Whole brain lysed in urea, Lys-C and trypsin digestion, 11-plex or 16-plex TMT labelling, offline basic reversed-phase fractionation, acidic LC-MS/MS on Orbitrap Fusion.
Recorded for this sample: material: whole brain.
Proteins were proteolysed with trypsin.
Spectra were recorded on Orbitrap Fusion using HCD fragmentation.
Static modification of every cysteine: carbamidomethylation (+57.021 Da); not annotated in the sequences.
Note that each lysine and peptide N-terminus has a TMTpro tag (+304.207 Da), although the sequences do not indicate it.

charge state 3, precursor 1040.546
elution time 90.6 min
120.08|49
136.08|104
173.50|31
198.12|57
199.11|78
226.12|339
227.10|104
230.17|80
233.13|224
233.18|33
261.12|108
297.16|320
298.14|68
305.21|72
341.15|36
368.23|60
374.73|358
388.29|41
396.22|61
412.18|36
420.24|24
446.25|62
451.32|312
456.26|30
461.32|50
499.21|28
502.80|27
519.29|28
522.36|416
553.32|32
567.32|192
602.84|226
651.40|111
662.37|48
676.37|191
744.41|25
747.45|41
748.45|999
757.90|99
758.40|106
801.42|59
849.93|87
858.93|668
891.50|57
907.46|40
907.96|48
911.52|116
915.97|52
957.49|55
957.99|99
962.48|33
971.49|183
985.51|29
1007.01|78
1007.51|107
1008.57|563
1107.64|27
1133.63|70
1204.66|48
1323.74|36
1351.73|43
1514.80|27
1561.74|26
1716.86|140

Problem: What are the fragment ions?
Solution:
451.32  y1
522.36  y2
651.40  y3
748.45  y4
374.73  y4²⁺
911.52  y5
456.26  y5²⁺
1008.57  y6
1107.64  y7
461.32  b1
891.50  b5
446.25  b5²⁺
502.80  b6²⁺
1133.63  b7
567.32  b7²⁺
1204.66  b8
602.84  b8²⁺
1351.73  b9
676.37  b9²⁺
1514.80  b10
757.90  b10²⁺
801.42  b11²⁺
1716.86  b12
858.93  b12²⁺
907.46  b13²⁺
971.49  b14²⁺
1007.01  b15²⁺
849.93  b12-H2O²⁺
962.48  b14-H2O²⁺
1323.74  a9
198.12  int(PQ-CO)
199.11  int(PE-CO)
226.12  int(PQ)
227.10  int(PE)
233.13  int(PY-CO)
261.12  int(PY)
297.16  int(PQA)
298.14  int(PEA)
341.15  int(DPQ)
396.22  int(PQAV)
412.18  int(DPQA)
120.08  Imm-F
136.08  Imm-Y
305.21  tag ion
758.40  b10²⁺ isotope
907.96  b13²⁺ isotope
1007.51  b15²⁺ isotope

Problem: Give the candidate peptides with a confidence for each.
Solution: RGPFELEAFYSDPQAVPYPEAK
Est. probability: 99%

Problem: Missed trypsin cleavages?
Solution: The peptide has 1, after R1.